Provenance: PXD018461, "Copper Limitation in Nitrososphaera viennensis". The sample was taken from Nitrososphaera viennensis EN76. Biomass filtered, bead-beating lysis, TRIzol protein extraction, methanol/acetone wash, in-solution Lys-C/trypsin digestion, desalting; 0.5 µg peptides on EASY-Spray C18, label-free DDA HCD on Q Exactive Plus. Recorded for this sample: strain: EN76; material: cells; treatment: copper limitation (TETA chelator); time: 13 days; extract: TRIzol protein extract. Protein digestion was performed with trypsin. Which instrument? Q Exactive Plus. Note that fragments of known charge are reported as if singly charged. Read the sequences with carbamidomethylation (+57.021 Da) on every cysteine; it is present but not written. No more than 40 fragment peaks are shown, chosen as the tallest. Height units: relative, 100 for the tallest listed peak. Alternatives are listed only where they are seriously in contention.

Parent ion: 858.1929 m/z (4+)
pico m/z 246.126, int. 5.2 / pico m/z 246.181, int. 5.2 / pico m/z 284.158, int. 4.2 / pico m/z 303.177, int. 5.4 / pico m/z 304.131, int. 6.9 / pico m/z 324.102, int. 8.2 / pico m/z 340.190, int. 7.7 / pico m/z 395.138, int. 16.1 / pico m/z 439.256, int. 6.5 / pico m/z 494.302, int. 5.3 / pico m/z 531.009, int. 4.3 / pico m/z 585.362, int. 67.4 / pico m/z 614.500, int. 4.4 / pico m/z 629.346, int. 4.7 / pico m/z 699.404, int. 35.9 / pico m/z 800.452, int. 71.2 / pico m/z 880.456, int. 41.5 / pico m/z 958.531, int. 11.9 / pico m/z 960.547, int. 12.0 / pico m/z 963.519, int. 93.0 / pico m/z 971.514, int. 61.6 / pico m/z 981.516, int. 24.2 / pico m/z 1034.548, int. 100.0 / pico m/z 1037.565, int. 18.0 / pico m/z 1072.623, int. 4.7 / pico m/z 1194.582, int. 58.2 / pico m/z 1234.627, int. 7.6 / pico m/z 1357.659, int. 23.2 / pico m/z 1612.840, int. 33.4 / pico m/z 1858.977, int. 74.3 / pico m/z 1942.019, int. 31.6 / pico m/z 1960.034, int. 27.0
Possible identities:
1. KLDLAPTHLVGHSDGAFVTLYCAYTNPELVK	90%
Modified residues: only the fixed ones
Calculated monoisotopic mass: 3428.7439 Da
Matched intensity: 87%
Backbone bonds with an ion: 12 of 30
From protein: Putative Alpha/beta hydrolase fold (NVIE_007160, A0A060HI25)
Location: 98-128
Protein's organism: Nitrososphaera viennensis
Precursor neutral mass: 3428.742 Da
Residues the ladder does not order: K1-A16, P27-L29, V30-K31
Fragment ions: y2 246.18, int. YC 324.10, b3-NH3 340.19, int. YCA 395.14, int. PELV 439.26, y5 585.36, y6 699.40, y7 800.45, b17 2+ 880.46, y8 963.52, b19-H2O 2+ 971.51, y9 1034.55, y10 1194.58, y11 1357.66, b16 1612.84, b18 1858.98, b19-H2O 1942.02, b19 1960.03